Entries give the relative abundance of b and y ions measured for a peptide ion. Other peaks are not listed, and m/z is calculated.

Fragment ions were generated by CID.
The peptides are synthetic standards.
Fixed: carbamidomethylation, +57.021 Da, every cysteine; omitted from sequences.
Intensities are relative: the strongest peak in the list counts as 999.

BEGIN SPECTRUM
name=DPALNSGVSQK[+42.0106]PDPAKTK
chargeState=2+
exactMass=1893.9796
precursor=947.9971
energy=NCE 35
#mass/charge,Int.,ion
284.12,10,b3
376.26,10,y3
397.21,20,b4
511.25,20,b5
544.35,290,y5
598.28,20,b6
659.37,10,y6
692.88,10,y13^2
749.90,50,y14^2
754.37,40,b8
756.43,130,y7
760.37,20,b15^2
806.44,70,y15^2
841.41,60,b9
841.96,20,y16^2
874.94,30,b17^2
890.48,999,y17^2
926.53,50,y8
969.46,20,b10
1054.59,10,y9
1139.57,100,b11
1141.62,110,y10
1236.62,60,b12
1240.69,20,y11
1297.71,30,y12
1351.65,110,b13
1384.74,50,y13
1498.79,50,y14
1519.74,10,b15
END SPECTRUM

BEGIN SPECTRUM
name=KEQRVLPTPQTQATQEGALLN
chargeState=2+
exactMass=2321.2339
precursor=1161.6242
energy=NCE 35
#mass/charge,Int.,ion
542.30,20,b4
641.37,50,b5
754.46,280,b6
845.44,30,y8
851.51,20,b7
853.96,40,b15^2
916.47,10,y9
918.48,120,b16^2
946.99,40,b17^2
952.56,140,b8
969.03,30,y18^2
982.51,220,b18^2
1033.06,40,y19^2
1039.06,310,b19^2
1044.53,10,y10
1049.61,10,b9
1095.60,999,b20^2
1097.58,110,y20^2
1145.58,80,y11
1177.67,50,b10
1278.72,30,b11
1370.69,90,y13
1406.78,70,b12
1477.81,70,b13
1568.79,90,y15
1578.86,40,b14
1681.88,20,y16
1706.92,50,b15
1835.96,30,b16
END SPECTRUM

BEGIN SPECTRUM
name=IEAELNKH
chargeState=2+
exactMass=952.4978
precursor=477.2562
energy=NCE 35
#mass/charge,Int.,ion
156.08,130,y1
243.13,340,b2
284.17,10,y2
314.17,70,b3
356.19,460,y6^2
398.21,60,y3
399.72,40,b7^2
420.71,170,y7^2
443.21,60,b4
511.30,110,y4
556.30,70,b5
640.34,80,y5
670.34,20,b6
711.38,999,y6
798.44,70,b7
840.42,50,y7
END SPECTRUM

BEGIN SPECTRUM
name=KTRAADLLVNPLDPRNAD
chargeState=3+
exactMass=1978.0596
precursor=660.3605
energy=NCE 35
#mass/charge,Int.,ion
378.72,10,b7^2
435.26,90,b8^2
449.22,220,y8^2
457.29,10,b4
484.80,190,b9^2
506.25,90,y9^2
528.33,20,b5
541.82,190,b10^2
555.78,30,y10^2
572.28,739,y5
590.35,30,b11^2
643.35,40,b6
646.89,90,b12^2
687.31,70,y6
704.40,999,b13^2
756.44,20,b7
800.39,40,y7
869.52,80,b8
888.00,10,b16^2
897.44,310,y8
923.52,70,b17^2
925.99,20,y17^2
968.59,110,b9
1011.49,130,y9
1082.63,80,b10
1110.55,10,y10
END SPECTRUM

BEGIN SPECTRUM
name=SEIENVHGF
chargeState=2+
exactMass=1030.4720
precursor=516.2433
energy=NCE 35
#mass/charge,Int.,ion
166.09,50,y1
217.08,509,b2
223.11,20,y2
330.17,180,b3
351.66,20,y6^2
360.17,200,y3
408.21,370,y7^2
433.70,120,b8^2
459.24,220,y4
472.73,40,y8^2
573.28,320,y5
672.32,70,b6
702.32,589,y6
809.38,30,b7
815.40,999,y7
866.40,40,b8
END SPECTRUM

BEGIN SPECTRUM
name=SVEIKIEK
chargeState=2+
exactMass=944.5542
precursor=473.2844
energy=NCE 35
#mass/charge,Int.,ion
147.11,100,y1
187.11,340,b2
259.17,20,y4^2
276.16,70,y2
316.15,210,b3
335.71,10,b6^2
380.23,420,y6^2
389.24,210,y3
400.23,40,b7^2
429.23,230,b4
517.33,140,y4
557.33,60,b5
630.42,400,y5
670.41,80,b6
759.46,999,y6
799.46,210,b7
END SPECTRUM

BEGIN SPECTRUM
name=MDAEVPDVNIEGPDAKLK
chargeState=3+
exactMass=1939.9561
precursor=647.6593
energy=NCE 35
#mass/charge,Int.,ion
247.07,140,b2
260.20,30,y2
287.68,10,y5^2
318.11,110,b3
364.72,10,y7^2
447.15,100,b4
459.33,20,y4
485.78,40,y9^2
542.80,70,y10^2
546.22,240,b5
574.36,100,y5
592.34,80,y11^2
671.41,40,y6
698.38,819,y13^2
728.43,30,y7
747.91,999,y14^2
758.30,80,b7
812.43,400,y15^2
841.39,70,b16^2
847.95,549,y16^2
857.47,190,y8
897.93,80,b17^2
905.47,719,y17^2
970.56,60,y9
971.41,200,b9
1084.60,50,y10
1395.75,20,y13
END SPECTRUM

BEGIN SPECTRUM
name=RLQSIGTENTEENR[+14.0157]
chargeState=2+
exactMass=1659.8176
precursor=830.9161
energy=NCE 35
#mass/charge,Int.,ion
270.19,80,b2
303.18,460,y2
398.25,140,b3
432.22,210,y3
453.20,30,y7^2
485.28,140,b4
500.26,40,b9^2
561.26,130,y4
598.37,250,b5
615.31,20,b11^2
632.29,20,y11^2
655.39,110,b6
662.31,40,y5
679.83,100,b12^2
736.85,40,b13^2
752.87,10,y13^2
756.44,150,b7
776.35,679,y6
885.48,390,b8
905.40,40,y7
999.52,170,b9
1006.44,80,y8
1063.47,260,y9
1100.57,160,b10
1176.55,110,y10
1229.61,599,b11
1263.58,80,y11
1358.65,999,b12
1391.64,110,y12
1472.70,470,b13
1504.72,100,y13
END SPECTRUM

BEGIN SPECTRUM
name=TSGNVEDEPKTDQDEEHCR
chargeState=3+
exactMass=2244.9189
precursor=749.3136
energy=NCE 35
#mass/charge,Int.,ion
335.15,20,y2
360.15,40,b4
365.65,10,y5^2
423.16,10,y6^2
459.22,60,b5
472.21,50,y3
487.19,60,y7^2
544.71,10,y8^2
588.26,20,b6
595.23,30,y9^2
601.25,40,y4
637.28,10,b12^2
659.28,20,y10^2
701.31,20,b13^2
703.29,50,b7
707.80,380,y11^2
730.29,80,y5
772.33,160,y12^2
823.34,10,b15^2
829.84,370,y13^2
832.33,20,b8
845.32,40,y6
894.36,999,y14^2
943.89,450,y15^2
956.40,30,b17^2
973.38,40,y7
1000.92,140,y16^2
1029.43,579,y17^2
1036.41,10,b18^2
1072.94,60,y18^2
1273.55,40,b12
END SPECTRUM

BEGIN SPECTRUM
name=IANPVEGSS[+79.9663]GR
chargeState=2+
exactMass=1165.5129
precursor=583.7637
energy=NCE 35
#mass/charge,Int.,ion
175.12,30,y1
185.13,90,b2
232.14,50,y2
272.10,30,y5^2
299.17,330,b3
386.16,40,y7^2
396.22,20,b4
399.14,60,y3
434.68,140,y8^2
486.17,60,y4
491.70,939,y9^2
495.29,120,b5
527.22,110,y10^2
543.19,370,y5
624.34,200,b6
672.23,110,y6
681.36,50,b7
768.39,30,b8
771.30,90,y7
868.36,999,y8
982.40,160,y9
992.41,20,b10
1053.44,30,y10
END SPECTRUM

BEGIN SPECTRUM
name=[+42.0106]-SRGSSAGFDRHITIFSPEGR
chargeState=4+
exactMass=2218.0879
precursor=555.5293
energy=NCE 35
#mass/charge,Int.,ion
175.12,30,y1
215.61,40,b4^2
229.62,130,y4^2
232.14,130,y2
259.12,10,b5^2
273.14,80,y5^2
286.15,10,b2
294.64,10,b6^2
343.17,20,b3
346.67,60,y6^2
355.17,30,b10^3
361.18,60,y3
400.86,50,b11^3
403.21,40,y7^2
430.20,20,b4
438.55,150,b12^3
453.74,30,y8^2
454.20,20,b9^2
458.24,979,y4
472.23,999,b13^3
476.58,30,y12^3
510.28,579,y9^2
517.24,150,b5
525.61,70,y13^3
532.25,50,b10^2
544.61,70,y14^3
545.27,589,y5
558.95,40,b15^3
578.81,40,y10^2
588.27,549,b6
597.30,20,y16^3
600.78,569,b11^2
620.31,30,b17^3
626.31,30,y17^3
645.30,50,b7
657.32,450,b12^2
663.33,220,b18^3
682.33,40,b19^3
692.34,749,y6
697.36,60,y19^3
707.84,549,b13^2
714.37,70,y12^2
764.39,799,b14^2
787.91,50,y13^2
805.42,180,y7
816.42,90,y14^2
837.92,220,b15^2
881.44,110,b16^2
906.47,70,y8
907.39,70,b9
END SPECTRUM

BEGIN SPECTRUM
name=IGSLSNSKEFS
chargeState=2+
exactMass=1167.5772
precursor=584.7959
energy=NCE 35
#mass/charge,Int.,ion
253.12,130,y2
258.14,80,b3
356.17,20,y6^2
371.23,50,b4
382.16,40,y3
394.22,20,b8^2
399.69,20,y7^2
456.23,30,y8^2
458.26,110,b5
499.74,150,y9^2
510.26,320,y4
528.25,120,y10^2
532.27,999,b10^2
572.30,100,b6
597.29,110,y5
659.34,60,b7
711.33,300,y6
787.43,130,b8
798.36,549,y7
911.45,90,y8
916.47,330,b9
998.48,120,y9
1055.50,110,y10
1063.54,110,b10
END SPECTRUM